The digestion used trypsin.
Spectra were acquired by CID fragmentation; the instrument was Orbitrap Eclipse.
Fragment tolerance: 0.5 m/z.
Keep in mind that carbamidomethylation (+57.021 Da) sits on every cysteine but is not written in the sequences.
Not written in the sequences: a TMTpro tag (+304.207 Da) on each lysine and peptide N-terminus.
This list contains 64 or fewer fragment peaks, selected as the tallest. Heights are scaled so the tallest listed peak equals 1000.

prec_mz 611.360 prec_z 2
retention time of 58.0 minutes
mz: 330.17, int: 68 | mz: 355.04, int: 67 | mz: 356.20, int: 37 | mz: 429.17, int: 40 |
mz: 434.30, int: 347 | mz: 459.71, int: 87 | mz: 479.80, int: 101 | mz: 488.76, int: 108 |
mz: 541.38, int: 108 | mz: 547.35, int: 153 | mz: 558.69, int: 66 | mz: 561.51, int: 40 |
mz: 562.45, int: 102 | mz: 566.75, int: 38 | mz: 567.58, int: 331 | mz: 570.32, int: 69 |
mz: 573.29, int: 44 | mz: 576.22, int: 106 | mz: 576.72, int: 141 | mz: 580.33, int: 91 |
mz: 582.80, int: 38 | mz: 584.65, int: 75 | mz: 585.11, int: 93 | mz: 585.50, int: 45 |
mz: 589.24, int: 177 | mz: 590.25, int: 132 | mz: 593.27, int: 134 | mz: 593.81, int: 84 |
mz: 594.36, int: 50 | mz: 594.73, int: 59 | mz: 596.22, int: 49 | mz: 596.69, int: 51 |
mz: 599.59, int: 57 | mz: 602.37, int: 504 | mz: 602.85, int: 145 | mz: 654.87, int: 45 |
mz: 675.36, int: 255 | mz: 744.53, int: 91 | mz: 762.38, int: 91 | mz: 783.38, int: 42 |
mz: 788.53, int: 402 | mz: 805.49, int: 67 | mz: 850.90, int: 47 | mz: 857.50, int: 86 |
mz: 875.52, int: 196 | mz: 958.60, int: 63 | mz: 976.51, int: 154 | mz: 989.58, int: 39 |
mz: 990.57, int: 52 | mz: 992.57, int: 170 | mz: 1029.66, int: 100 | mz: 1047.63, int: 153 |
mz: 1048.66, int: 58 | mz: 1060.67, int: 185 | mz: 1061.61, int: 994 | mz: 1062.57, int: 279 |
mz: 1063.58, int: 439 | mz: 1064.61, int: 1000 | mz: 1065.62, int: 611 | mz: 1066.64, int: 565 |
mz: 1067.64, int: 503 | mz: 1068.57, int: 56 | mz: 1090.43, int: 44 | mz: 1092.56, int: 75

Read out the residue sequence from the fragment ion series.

Converting the precursor at m/z 611.360 (2+) to neutral mass gives 1220.705 Da.

In the b series, reading runs from the N-terminus and begins at a proton (1.007):
b1 434.30: +433.29 = E with the terminal +304.21
b ion 762.38: +328.08 = residues left unassigned
b ion 875.52: +113.14 = L/I
b ion 976.51: +100.99 = T
b ion 1047.63: +71.12 = A
Delta (MH+ - H2O - last b): 156.07 = R

Putting the steps together: E[gap 328.08]LTAR. This is not a full sequence. Any L could be I.

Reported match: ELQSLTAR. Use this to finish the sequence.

328.08: LQS, 328.175 by calculation
Whole peptide: calculated 1220.705 Da, measured 1220.705.

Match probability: 99%
Peak assignments: {"330.17": "y3-NH3", "434.30": "b1", "547.35": "b2 or y5", "602.37": "precursor-H2O++", "675.36": "y6 or b3", "744.53": "b4-H2O", "762.38": "b4", "788.53": "y7", "857.50": "b5-H2O", "875.52": "b5", "958.60": "b6-H2O", "976.51": "b6", "1029.66": "b7-H2O", "1047.63": "b7", "1048.66": "b7 M+1"}